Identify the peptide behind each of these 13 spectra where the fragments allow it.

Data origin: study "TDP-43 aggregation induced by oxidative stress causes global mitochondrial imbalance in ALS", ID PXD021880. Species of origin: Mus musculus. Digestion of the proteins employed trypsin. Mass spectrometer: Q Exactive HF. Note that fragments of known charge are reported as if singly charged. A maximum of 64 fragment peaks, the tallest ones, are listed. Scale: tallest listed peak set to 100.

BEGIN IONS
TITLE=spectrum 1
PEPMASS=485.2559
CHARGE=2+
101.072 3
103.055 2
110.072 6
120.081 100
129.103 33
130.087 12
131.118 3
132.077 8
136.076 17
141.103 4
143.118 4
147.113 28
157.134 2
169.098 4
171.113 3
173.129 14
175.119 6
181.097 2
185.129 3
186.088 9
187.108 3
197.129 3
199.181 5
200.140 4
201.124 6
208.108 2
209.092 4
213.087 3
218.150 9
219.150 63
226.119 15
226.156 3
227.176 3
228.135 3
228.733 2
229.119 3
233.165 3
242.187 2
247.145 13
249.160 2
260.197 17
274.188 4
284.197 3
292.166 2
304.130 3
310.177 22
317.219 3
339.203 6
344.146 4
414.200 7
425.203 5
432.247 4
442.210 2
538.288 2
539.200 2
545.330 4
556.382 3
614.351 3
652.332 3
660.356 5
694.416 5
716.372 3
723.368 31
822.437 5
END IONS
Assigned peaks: 147.113 -> y1 +K; 310.177 -> y2 +Y; 425.203 -> y3 +D; 538.288 -> y4 +L; 652.332 -> y5 +N; 723.368 -> y6 +A; 822.437 -> y7 +V; 247.145 -> b2 +FV; 129.103 -> y1-H2O; 130.087 -> y1-NH3; 292.166 -> y2-H2O; 219.150 -> a2; 143.118 -> internal-VA-CO; 171.113 -> internal-VA; 186.088 -> internal-AN; 200.140 -> internal-NL-CO; 201.124 -> internal-LD-CO; 228.135 -> internal-NL; 229.119 -> internal-LD; 414.200 -> internal-ANLD; 120.081 -> F immonium; 136.076 -> Y immonium
Proposed peptide: FVANLDYK
Estimated confidence: almost certain, 99%
Modifications: none | Matched intensity: 67%

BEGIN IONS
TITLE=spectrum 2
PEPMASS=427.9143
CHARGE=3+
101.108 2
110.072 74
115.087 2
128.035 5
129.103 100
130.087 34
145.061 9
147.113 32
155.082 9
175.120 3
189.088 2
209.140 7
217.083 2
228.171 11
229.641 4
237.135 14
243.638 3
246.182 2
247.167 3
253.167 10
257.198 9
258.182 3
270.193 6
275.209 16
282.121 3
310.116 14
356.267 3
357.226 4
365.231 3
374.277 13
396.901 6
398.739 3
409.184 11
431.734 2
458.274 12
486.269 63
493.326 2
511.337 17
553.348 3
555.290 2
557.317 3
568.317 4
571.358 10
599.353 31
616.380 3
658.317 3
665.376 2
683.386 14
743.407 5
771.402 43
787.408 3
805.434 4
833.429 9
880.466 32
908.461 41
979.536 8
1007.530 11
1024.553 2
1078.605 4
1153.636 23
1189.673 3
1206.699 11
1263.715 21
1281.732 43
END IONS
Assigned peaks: 147.113 -> y1 +K; 275.209 -> y2 +K; 374.277 -> y3 +V; 511.337 -> y4 +H; 683.386 -> y5 +D(+57.02); 398.739 -> y6++ +I; 270.193 -> b2 +LR; 357.226 -> b3 +S; 486.269 -> b4 +E; 243.638 -> b4++; 599.353 -> b5 +I; 771.402 -> b6 +D(+57.02); 908.461 -> b7 +H; 1007.530 -> b8 +V; 568.317 -> b9++ +K; 129.103 -> y1-H2O; 130.087 -> y1-NH3; 257.198 -> y2-H2O; 258.182 -> y2-NH3; 356.267 -> y3-H2O; 493.326 -> y4-H2O; 665.376 -> y5-H2O; 253.167 -> b2-NH3; 458.274 -> a4; 571.358 -> a5; 743.407 -> a6; 880.466 -> a7; 979.536 -> a8; 1281.732 -> parent; 189.088 -> internal-SE-CO; 209.140 -> internal-HV-CO; 217.083 -> internal-SE; 228.171 -> internal-VK; 237.135 -> internal-HV; 282.121 -> internal-D(+57.02)H-CO; 310.116 -> internal-D(+57.02)H; 365.231 -> internal-HVK; 409.184 -> internal-D(+57.02)HV; 101.108 -> K immonium; 110.072 -> H immonium
Proposed peptide: LRSEID(+57.02)HVKK
Estimated confidence: more likely than not, 75%

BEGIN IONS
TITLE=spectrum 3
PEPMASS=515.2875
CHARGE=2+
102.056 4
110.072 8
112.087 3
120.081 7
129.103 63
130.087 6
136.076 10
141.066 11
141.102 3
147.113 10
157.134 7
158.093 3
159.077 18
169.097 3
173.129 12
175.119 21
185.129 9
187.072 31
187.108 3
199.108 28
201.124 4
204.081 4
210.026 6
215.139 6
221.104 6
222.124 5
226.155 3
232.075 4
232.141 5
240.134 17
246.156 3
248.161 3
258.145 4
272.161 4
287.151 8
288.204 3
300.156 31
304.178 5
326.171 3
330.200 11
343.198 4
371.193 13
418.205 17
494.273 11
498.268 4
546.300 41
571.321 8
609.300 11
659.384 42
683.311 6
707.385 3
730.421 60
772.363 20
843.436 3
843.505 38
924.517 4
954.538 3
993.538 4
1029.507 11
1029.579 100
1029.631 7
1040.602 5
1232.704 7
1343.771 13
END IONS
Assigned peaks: 175.119 -> y1 +R; 246.156 -> y2 +A; 418.205 -> y3 +D(+57.02); 546.300 -> y4 +K; 659.384 -> y5 +L; 330.200 -> y5++; 730.421 -> y6 +A; 843.505 -> y7 +L; 187.072 -> b2 +GE; 300.156 -> b3 +L; 371.193 -> b4 +A; 158.093 -> y1-NH3; 954.538 -> y8-H2O; 159.077 -> a2; 272.161 -> a3; 343.198 -> a4; 157.134 -> internal-LA-CO; 185.129 -> internal-LA; 102.056 -> E immonium; 112.087 -> R-NH3 immonium
Proposed peptide: GELALKD(+57.02)AR
Estimated confidence: more likely than not, 75%

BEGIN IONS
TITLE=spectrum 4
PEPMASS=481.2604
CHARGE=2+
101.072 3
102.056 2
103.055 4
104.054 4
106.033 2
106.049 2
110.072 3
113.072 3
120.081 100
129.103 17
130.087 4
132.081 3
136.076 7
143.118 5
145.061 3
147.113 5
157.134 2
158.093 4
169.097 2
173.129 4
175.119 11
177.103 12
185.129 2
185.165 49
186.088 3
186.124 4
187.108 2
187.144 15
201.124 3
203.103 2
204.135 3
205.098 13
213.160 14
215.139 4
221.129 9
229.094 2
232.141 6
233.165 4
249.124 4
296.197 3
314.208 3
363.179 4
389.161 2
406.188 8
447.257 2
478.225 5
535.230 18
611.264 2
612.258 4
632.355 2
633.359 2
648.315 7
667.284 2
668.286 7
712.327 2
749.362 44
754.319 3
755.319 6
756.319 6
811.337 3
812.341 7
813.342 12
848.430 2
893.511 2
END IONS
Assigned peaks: 175.119 -> y1 +R; 232.141 -> y2 +G; 406.188 -> y3 +C(+71.04); 535.230 -> y4 +E; 648.315 -> y5 +I; 749.362 -> y6 +T; 848.430 -> y7 +V; 213.160 -> b2 +LV; 314.208 -> b3 +T; 158.093 -> y1-NH3; 389.161 -> y3-NH3; 296.197 -> b3-H2O; 185.165 -> a2; 102.056 -> E immonium
Proposed peptide: LVTIEC(+71.04)GR
Estimated confidence: highly likely, 90%
Modifications: propionamide on C6 | Matched intensity: 35%

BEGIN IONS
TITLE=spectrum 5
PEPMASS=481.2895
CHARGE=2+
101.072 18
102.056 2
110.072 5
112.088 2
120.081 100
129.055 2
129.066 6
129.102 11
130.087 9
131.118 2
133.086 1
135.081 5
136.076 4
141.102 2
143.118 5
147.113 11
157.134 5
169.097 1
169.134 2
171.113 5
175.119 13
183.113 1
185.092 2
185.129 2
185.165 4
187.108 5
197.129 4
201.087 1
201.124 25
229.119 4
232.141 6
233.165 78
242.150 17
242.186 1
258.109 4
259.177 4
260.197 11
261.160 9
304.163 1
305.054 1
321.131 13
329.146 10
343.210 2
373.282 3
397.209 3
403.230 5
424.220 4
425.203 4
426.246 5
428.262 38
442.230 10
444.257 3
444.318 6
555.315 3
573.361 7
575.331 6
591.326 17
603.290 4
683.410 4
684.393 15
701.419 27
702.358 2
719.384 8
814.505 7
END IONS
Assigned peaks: 147.113 -> y1 +K; 260.197 -> y2 +L; 373.282 -> y3 +L; 444.318 -> y4 +A; 573.361 -> y5 +E; 701.419 -> y6 +Q; 814.505 -> y7 +I; 261.160 -> b2 +FI; 129.102 -> y1-H2O; 130.087 -> y1-NH3; 242.186 -> y2-H2O; 683.410 -> y6-H2O; 684.393 -> y6-NH3; 233.165 -> a2; 157.134 -> internal-AL-CO; 185.129 -> internal-AL; 201.087 -> internal-EA; 242.150 -> internal-IQ; 258.109 -> internal-QE; 329.146 -> internal-QEA; 442.230 -> internal-IQEA; 101.072 -> Q immonium; 102.056 -> E immonium; 120.081 -> F immonium
Proposed peptide: FIQEALLK
Estimated confidence: almost certain, 99%
Modifications: none | Matched intensity: 62%

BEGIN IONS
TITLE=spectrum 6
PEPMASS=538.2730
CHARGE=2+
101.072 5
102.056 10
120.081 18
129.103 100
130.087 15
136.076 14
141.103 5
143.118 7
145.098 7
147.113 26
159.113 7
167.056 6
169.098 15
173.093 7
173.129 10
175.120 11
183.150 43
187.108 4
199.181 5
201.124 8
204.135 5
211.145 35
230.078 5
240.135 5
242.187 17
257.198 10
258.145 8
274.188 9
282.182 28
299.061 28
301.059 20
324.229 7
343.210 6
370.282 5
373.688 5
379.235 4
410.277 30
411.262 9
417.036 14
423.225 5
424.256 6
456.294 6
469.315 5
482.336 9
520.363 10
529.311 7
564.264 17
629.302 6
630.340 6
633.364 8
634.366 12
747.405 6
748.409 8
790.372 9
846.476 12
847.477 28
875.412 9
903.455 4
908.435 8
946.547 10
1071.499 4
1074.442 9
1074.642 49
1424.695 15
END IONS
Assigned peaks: 175.120 -> y1 +R; 343.210 -> y3 +PA; 456.294 -> y4 +L; 630.340 -> y5 +C(+71.04); 790.372 -> y6 +C(+57.02); 903.455 -> y7 +L; 173.093 -> b2 +TA; 145.098 -> a2
Proposed peptide: TALC(+57.02)C(+71.04)LPAR
Estimated confidence: about even, 40%

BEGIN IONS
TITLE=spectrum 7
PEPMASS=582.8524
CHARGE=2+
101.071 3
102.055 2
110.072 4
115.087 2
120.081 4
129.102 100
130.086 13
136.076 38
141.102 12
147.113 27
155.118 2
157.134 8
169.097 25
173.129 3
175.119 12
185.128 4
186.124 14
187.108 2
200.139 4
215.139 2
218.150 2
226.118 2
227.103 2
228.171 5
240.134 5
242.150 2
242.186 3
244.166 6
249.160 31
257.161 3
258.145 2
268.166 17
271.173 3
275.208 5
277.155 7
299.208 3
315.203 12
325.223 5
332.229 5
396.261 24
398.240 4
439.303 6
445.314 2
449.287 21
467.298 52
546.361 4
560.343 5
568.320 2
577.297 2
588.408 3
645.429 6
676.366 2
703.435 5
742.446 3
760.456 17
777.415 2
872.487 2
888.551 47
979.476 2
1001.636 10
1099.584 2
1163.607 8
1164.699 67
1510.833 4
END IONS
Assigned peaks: 147.113 -> y1 +K; 275.208 -> y2 +K; 588.408 -> y5 +VTL; 760.456 -> y6 +D(+57.02); 888.551 -> y7 +K; 1001.636 -> y8 +L; 277.155 -> b2 +YL; 577.297 -> b4 +KD(+57.02); 676.366 -> b5 +V; 777.415 -> b6 +T; 129.102 -> y1-H2O; 130.086 -> y1-NH3; 742.446 -> y6-H2O; 872.487 -> b7-H2O; 249.160 -> a2; 1164.699 -> parent; 136.076 -> Y immonium
Proposed peptide: YLKD(+57.02)VTLKK
Estimated confidence: about even, 55%
Not ruled out: YLKDVTLK(+57.02)K [less likely, 15%]
These differ only in where the modification sits.

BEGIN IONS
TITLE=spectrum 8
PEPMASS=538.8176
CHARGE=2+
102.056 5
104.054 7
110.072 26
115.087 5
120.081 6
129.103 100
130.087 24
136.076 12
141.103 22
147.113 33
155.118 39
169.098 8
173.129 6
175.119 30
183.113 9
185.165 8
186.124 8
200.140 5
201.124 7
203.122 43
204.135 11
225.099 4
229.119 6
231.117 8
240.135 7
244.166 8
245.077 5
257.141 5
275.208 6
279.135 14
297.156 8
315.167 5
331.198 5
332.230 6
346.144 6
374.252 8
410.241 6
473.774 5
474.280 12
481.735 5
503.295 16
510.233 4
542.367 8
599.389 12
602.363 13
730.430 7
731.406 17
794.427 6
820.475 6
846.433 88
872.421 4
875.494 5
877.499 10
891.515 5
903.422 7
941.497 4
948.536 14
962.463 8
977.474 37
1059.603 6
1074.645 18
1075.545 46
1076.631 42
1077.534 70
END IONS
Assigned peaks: 147.113 -> y1 +K; 332.230 -> y2 +K(+57.02); 542.367 -> y4 +PL; 599.389 -> y5 +G; 730.430 -> y6 +M; 877.499 -> y7 +F; 948.536 -> y8 +A; 200.140 -> b2 +KA; 129.103 -> y1-H2O; 130.087 -> y1-NH3; 183.113 -> b2-NH3; 231.117 -> b4-NH3++; 1076.631 -> parent; 104.054 -> M immonium; 120.081 -> F immonium
Proposed peptide: KAFMGPLK(+57.02)K
Estimated confidence: more likely than not, 70%

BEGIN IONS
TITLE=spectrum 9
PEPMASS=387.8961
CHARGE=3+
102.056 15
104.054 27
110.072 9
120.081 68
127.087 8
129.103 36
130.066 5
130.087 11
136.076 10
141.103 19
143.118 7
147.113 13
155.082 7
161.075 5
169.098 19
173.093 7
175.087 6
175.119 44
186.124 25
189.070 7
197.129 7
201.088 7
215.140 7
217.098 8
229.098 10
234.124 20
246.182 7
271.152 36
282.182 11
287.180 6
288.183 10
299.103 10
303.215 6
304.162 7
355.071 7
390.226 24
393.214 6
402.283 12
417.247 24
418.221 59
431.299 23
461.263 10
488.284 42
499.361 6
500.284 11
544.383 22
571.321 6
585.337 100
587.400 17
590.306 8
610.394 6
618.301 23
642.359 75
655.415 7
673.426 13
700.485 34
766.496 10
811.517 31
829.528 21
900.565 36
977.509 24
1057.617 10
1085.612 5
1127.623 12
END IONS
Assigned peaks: 147.113 -> y1 +K; 246.182 -> y2 +V; 431.299 -> y3 +K(+57.02); 544.383 -> y4 +L; 673.426 -> y5 +E; 271.152 -> b2 +RN; 418.221 -> b3 +F; 618.301 -> b5 +AE; 129.103 -> y1-H2O; 130.087 -> y1-NH3; 655.415 -> y5-H2O; 390.226 -> a3; 590.306 -> a5; 102.056 -> E immonium; 120.081 -> F immonium
Proposed peptide: RNFAELK(+57.02)VK
Estimated confidence: highly likely, 90%
Modifications: carbamidomethylation on K7 | Matched intensity: 31%

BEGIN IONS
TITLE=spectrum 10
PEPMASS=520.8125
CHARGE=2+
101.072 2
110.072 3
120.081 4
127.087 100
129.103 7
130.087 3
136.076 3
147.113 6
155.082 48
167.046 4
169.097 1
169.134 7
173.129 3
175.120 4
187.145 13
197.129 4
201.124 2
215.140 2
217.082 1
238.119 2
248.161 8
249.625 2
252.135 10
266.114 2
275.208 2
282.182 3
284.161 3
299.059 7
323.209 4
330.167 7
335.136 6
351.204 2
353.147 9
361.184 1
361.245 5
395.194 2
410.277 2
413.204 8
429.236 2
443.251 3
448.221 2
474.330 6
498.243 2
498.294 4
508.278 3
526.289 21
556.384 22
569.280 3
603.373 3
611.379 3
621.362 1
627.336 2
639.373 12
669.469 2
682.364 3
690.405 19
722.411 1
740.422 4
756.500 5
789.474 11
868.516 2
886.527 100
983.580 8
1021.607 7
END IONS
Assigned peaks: 147.113 -> y1 +K; 248.161 -> y2 +T; 361.245 -> y3 +I; 498.294 -> y4 +H; 129.103 -> y1-H2O; 130.087 -> y1-NH3; 169.097 -> b2-NH3; 110.072 -> H immonium
Proposed peptide: KGDLKHITK as its M+1 isotope
Estimated confidence: less likely, 30%

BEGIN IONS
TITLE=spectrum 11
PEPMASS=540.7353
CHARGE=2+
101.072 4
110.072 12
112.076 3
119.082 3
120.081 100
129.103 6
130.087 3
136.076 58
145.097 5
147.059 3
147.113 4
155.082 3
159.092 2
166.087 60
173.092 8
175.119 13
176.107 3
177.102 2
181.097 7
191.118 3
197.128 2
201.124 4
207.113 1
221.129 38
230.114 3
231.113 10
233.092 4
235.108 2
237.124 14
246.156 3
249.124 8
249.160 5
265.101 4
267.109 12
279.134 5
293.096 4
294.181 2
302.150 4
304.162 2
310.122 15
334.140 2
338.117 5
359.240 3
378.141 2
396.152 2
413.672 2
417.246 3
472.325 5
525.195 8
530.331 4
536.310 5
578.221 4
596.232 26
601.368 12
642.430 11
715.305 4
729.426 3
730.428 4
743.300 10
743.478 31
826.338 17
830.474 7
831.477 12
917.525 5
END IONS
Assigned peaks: 166.087 -> y1 +F; 237.124 -> y2 +A; 267.109 -> b2 +HE; 396.152 -> b3 +E; 525.195 -> b4 +E; 596.232 -> b5 +A; 743.300 -> b6 +F; 378.141 -> b3-H2O; 578.221 -> b5-H2O; 826.338 -> b7-H2O; 413.672 -> b7-H2O++; 715.305 -> a6; 145.097 -> internal-TA-CO; 155.082 -> internal-TA-H2O; 173.092 -> internal-TA; 221.129 -> internal-FT-CO; 231.113 -> internal-FT-H2O; 249.124 -> internal-FT; 110.072 -> H immonium; 120.081 -> F immonium
Proposed peptide: HEEEAFTAF
Estimated confidence: almost certain, 99%
Modifications: none | Matched intensity: 55%

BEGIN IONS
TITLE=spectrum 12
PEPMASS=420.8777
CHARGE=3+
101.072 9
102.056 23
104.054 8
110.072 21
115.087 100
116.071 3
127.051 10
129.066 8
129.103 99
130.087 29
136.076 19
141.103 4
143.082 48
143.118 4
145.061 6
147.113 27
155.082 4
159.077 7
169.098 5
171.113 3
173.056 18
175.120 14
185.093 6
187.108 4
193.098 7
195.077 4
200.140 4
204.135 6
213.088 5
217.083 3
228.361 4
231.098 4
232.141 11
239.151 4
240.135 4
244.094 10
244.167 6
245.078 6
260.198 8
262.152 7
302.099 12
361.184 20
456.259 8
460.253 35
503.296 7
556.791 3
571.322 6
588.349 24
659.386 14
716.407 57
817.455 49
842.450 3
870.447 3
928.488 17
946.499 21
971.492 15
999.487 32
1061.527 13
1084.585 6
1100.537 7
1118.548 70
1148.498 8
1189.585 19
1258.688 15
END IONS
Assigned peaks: 175.120 -> y1 +R; 361.184 -> y2 +E(+57.02); 460.253 -> y3 +V; 588.349 -> y4 +K; 659.386 -> y5 +A; 716.407 -> y6 +G; 817.455 -> y7 +T; 946.499 -> y8 +E; 1061.527 -> y9 +D; 1118.548 -> y10 +G; 1189.585 -> y11 +A; 143.082 -> b2 +AA; 571.322 -> y4-NH3; 928.488 -> y8-H2O; 1100.537 -> y10-H2O; 115.087 -> a2; 101.072 -> internal-AG-CO; 129.066 -> internal-AG; 145.061 -> internal-GD-CO; 159.077 -> internal-TG; 173.056 -> internal-GD; 200.140 -> internal-AK; 213.088 -> internal-ET-H2O; 217.083 -> internal-DE-CO; 231.098 -> internal-ET; 244.094 -> internal-AGD; 245.078 -> internal-DE; 302.099 -> internal-GDE; 102.056 -> E immonium
Proposed peptide: AAGDETGAKVE(+57.02)R
Estimated confidence: more likely than not, 75%

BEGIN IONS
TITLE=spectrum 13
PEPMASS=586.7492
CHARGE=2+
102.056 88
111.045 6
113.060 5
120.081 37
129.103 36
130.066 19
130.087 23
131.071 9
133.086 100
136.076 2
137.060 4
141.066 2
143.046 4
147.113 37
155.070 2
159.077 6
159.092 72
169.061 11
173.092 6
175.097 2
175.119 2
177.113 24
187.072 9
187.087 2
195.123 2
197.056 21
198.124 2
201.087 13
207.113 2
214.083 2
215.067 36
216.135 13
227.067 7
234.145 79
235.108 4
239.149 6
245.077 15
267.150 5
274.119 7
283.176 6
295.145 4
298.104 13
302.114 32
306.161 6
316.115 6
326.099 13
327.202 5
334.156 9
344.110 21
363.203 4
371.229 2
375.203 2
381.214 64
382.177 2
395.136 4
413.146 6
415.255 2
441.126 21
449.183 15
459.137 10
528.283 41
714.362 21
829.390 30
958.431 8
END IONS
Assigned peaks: 147.113 -> y1 +K; 234.145 -> y2 +S; 381.214 -> y3 +F; 528.283 -> y4 +F; 714.362 -> y5 +W; 829.390 -> y6 +D; 958.431 -> y7 +E; 215.067 -> b2 +(+27.99)-DA; 344.110 -> b3 +E; 459.137 -> b4 +D; 129.103 -> y1-H2O; 130.087 -> y1-NH3; 216.135 -> y2-H2O; 363.203 -> y3-H2O; 197.056 -> b2-H2O; 326.099 -> b3-H2O; 441.126 -> b4-H2O; 187.072 -> a2; 316.115 -> a3; 173.092 -> internal-AE-CO; 201.087 -> internal-AE; 207.113 -> internal-FS-CO; 227.067 -> internal-ED-H2O; 235.108 -> internal-FS; 245.077 -> internal-ED; 267.150 -> internal-FF-CO; 274.119 -> internal-DW-CO; 295.145 -> internal-FF; 302.114 -> internal-DW; 306.161 -> internal-WF-CO; 334.156 -> internal-WF; 382.177 -> internal-FFS; 449.183 -> internal-DWF; 102.056 -> E immonium; 120.081 -> F immonium; 159.092 -> W immonium
Proposed peptide: (+27.99)-DAEDWFFSK
Estimated confidence: more likely than not, 80%